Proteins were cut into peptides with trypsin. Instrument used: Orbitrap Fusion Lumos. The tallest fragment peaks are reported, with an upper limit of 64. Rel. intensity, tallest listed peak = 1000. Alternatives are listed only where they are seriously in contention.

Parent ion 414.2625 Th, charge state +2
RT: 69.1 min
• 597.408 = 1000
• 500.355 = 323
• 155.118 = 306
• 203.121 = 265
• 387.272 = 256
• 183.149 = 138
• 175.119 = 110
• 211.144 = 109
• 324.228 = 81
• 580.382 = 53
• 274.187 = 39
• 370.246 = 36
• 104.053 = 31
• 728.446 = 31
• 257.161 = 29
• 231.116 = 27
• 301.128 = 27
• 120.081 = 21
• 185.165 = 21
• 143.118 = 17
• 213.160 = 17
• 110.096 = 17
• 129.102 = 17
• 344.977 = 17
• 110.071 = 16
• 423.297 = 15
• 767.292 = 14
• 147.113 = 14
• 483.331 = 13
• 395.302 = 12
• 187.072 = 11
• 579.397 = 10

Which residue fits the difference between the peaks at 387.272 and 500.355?
Gap 113.083: leucine or isoleucine (L/I), residue mass 113.084.

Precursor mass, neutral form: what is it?
Applying (m/z − 1.00728) × 2 yields 826.510 Da.

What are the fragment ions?
597.408 is y5, 500.355 is y4, 203.121 is a2, 387.272 is y3, 183.149 is internal PL-28, 175.119 is y1, 211.144 is internal PL, 324.228 is internal PLL, 580.382 is y5-17, 274.187 is y2, 370.246 is y3-17, 104.053 is M immonium, 728.446 is y6, 257.161 is y2-17, 231.116 is b2, 185.165 is internal LV-28, 213.160 is internal LV, 423.297 is internal PLLV, 483.331 is y4-17

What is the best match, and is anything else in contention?
VMPLLVR
Reliability: secure

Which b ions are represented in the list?
b2.

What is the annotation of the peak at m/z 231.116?
Assignment for m/z 231.116: b2, i.e. the first 2 residues (VM), charge 1+.